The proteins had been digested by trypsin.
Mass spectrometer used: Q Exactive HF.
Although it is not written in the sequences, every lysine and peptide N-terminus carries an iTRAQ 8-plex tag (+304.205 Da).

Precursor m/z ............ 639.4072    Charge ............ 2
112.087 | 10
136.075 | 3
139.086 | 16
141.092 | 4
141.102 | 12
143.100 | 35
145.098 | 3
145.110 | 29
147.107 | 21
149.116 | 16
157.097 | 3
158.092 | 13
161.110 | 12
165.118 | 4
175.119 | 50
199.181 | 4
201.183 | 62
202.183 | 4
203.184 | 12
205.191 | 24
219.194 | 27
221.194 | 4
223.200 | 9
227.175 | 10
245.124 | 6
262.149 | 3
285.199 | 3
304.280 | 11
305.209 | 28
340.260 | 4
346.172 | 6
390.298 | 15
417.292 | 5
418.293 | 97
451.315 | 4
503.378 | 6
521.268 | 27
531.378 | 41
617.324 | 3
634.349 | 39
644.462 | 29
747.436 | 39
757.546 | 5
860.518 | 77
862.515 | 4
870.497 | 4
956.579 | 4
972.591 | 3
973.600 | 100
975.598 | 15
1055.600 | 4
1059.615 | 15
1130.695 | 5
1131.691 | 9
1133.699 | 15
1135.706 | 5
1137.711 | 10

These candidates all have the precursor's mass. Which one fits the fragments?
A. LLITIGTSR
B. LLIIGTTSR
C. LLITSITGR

B, i.e. LLIIGTTSR. Matched fragment ions of the b and y series: 8 for A, 10 for B and 7 for C.

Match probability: 99%
Fragment assignments:
* 175.119 = y(1)
* 262.149 = y(2)
* 521.268 = y(5)
* 634.349 = y(6)
* 747.436 = y(7)
* 860.518 = y(8)
* 418.293 = b(1)
* 531.378 = b(2)
* 644.462 = b(3)
* 757.546 = b(4)
* 158.092 = y(1)-NH3
* 245.124 = y(2)-NH3
* 346.172 = y(3)-NH3
* 617.324 = y(6)-NH3
* 390.298 = a(1)
* 503.378 = a(2)
* 199.181 = LI-CO internal
* 227.175 = LI internal
* 340.260 = LII internal
* 112.087 = R-NH3 immonium
* 305.209 = whole tag